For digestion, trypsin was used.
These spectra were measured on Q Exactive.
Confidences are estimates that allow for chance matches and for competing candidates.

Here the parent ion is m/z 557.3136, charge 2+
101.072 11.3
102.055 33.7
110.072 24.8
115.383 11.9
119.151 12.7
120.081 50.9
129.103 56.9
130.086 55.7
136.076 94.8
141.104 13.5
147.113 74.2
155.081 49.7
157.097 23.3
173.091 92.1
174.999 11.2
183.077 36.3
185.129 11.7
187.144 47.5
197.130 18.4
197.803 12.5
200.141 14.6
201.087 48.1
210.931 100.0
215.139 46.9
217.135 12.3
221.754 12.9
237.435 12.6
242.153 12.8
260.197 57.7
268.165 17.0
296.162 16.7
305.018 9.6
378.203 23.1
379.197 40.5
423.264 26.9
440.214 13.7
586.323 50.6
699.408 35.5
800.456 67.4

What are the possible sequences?
EALTLYYLK
Match probability: 0.99

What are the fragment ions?
- y1 +K, 147.113
- y2 +L, 260.197
- y3 +Y, 423.264
- y4 +Y, 586.323
- y5 +L, 699.408
- y6 +T, 800.456
- b2 +EA, 201.087
- y1-H2O, 129.103
- y1-NH3, 130.086
- b2-H2O, 183.077
- b3-H2O, 296.162
- a1, 102.055
- a2, 173.091
- internal AL, 185.129
- internal LT-CO, 187.144
- internal LT-H2O, 197.130
- internal LT, 215.139
- internal TLY, 378.203
- imm Y, 136.076

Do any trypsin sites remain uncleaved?
No site was missed.

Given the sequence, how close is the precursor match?
With a calculated m/z of 557.3132, the error comes to +0.8 ppm.

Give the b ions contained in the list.
b2.